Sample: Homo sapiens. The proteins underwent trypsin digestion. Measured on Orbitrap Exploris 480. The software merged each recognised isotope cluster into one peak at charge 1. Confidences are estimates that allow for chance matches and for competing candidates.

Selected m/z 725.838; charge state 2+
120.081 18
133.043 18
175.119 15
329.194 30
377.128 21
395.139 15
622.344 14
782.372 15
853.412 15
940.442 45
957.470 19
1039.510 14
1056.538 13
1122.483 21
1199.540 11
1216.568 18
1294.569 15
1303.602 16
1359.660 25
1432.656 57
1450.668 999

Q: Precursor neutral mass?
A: A neutral mass of 1449.661 Da follows from (m/z − 1.00728) × 2.

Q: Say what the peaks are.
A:
120.081,immonium F
133.043,immonium C(cam)
175.119,y1
329.194,y3
377.128,b3-H2O
395.139,b3
622.344,y6-NH3
782.372,y7-NH3
853.412,y8-NH3
940.442,y9-NH3
957.470,y9
1039.510,y10-NH3
1056.538,y10
1122.483,b10
1199.540,y11-NH3
1216.568,y11
1303.602,y12
1450.668,prec

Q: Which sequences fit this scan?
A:
* FSC(cam)VSAC(cam)GPRPGR | very high

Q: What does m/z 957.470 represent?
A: Peak m/z 957.470 -> y9: the last 9 residues (SACGPRPGR), charge 1+.

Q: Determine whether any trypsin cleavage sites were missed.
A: It has none.

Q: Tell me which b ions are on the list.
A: b3 and b10.